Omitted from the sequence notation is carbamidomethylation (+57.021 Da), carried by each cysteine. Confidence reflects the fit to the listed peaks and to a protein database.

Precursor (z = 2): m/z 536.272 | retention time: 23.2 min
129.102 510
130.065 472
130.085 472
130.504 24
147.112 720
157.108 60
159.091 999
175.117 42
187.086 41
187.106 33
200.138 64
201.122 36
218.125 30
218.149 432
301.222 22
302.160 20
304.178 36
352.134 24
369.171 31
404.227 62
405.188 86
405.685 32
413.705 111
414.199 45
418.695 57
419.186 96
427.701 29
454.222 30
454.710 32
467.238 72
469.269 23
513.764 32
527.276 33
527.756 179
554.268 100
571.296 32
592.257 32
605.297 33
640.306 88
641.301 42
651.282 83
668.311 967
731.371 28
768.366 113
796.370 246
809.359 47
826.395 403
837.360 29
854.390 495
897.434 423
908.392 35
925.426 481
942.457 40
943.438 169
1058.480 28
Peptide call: RFYSNWAK
ID confidence: 99%
PTMs: none | Formula: C51H70N14O12 | Calculated monoisotopic mass: 1070.5298 Da | Share of listed intensity explained: 77% | Bonds covered: 6 of 7 | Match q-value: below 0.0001 | Protein's organism: Caenorhabditis elegans | Observed mass: 1070.529 Da | Stretches of unproven order: R1-F2
Annotated peaks:
129.102 510 y1-H2O
130.065 472 n/a
130.085 472 y1-NH3
130.504 24 n/a
147.112 720 y1
157.108 60 n/a
159.091 999 immonium W
175.117 42 n/a
187.086 41 n/a
187.106 33 n/a
200.138 64 y2-H2O
201.122 36 y2-NH3
218.125 30 n/a
218.149 432 y2
301.222 22 n/a
302.160 20 n/a
304.178 36 b2
352.134 24 n/a
369.171 31 n/a
404.227 62 y3
405.188 86 n/a
405.685 32 n/a
413.705 111 n/a
414.199 45 n/a
418.695 57 b6-H2O^2
419.186 96 b6-NH3^2
427.701 29 b6^2
454.222 30 n/a
454.710 32 n/a
467.238 72 b3
469.269 23 n/a
513.764 32 n/a
527.276 33 n/a
527.756 179 p-NH3^2
554.268 100 b4
571.296 32 n/a
592.257 32 n/a
605.297 33 y5
640.306 88 n/a
641.301 42 n/a
651.282 83 b5-NH3
668.311 967 b5
731.371 28 n/a
768.366 113 y6
796.370 246 n/a
809.359 47 n/a
826.395 403 a6
837.360 29 b6-NH3
854.390 495 b6
897.434 423 a7
908.392 35 n/a
925.426 481 b7
942.457 40 n/a
943.438 169 n/a
1058.480 28 n/a

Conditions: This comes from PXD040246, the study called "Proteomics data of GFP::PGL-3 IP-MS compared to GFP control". Species of origin: Caenorhabditis elegans. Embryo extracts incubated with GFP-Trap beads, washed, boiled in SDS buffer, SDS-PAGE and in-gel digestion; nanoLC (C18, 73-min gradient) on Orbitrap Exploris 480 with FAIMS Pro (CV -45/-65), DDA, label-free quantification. Experimental condition: material: embryos; treatment: heat stress (26 °C); extract: GFP-Trap immunoprecipitation. Proteolytic enzyme: trypsin. Instrument = Orbitrap Exploris 480; fragmentation = HCD.